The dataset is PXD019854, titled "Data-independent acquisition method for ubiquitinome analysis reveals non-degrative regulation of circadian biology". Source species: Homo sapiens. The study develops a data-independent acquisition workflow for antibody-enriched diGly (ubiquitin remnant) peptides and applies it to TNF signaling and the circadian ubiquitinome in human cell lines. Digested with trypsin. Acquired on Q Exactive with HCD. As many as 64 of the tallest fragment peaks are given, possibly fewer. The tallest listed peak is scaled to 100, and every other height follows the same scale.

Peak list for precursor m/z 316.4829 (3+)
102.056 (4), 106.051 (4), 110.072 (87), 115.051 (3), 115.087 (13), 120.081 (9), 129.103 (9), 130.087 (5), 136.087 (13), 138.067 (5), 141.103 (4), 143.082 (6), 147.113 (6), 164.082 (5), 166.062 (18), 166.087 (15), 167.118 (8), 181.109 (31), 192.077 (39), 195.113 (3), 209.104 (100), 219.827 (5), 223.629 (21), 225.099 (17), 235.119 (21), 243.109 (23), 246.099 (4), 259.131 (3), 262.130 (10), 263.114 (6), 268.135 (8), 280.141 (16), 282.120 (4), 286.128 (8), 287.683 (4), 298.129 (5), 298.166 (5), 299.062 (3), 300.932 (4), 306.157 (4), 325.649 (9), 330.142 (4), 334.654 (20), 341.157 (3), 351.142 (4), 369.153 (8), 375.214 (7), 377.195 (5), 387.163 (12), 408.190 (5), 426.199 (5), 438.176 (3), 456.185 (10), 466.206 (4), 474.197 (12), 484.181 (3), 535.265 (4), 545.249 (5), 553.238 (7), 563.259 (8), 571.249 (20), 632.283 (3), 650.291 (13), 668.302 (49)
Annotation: 106.05 (y1) | 110.07 (immonium H) | 115.09 (a2) | 143.08 (b2) | 167.12 (int(PP-CO)) | 181.11 (int(AH-CO)) | 195.11 (int(PP)) | 209.10 (int(AH)) | 225.10 (y2-H2O) | 235.12 (int(HP)) | 243.11 (y2) | 262.13 (b3-H2O) | 280.14 (b3) | 282.12 (int(GSH)) | 286.13 (y6++) | 306.16 (int(AHP)) | 325.65 (y7-H2O++) | 330.14 (y3) | 334.65 (y7++) | 369.15 (y4-H2O) | 377.20 (b4) | 387.16 (y4) | 426.20 (int(PPSGS)) | 456.19 (y5-H2O) | 466.21 (int(PSGSH)) | 474.20 (y5) | 553.24 (y6-H2O) | 563.26 (int(PPSGSH)) | 571.25 (y6) | 650.29 (y7-H2O) | 668.30 (y7)
Sequence: AAHPPSGSHS
Chance of being right: 0.99
Formula: C39H58N14O14
Theoretical neutral mass: 946.4257 Da
Mass error: +1.2 ppm
Cleavages seen: 8 of 9
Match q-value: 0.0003
From protein: Cystathionine gamma-lyase (CTH, P32929)
Position in protein: 396-405
Taxon: Homo sapiens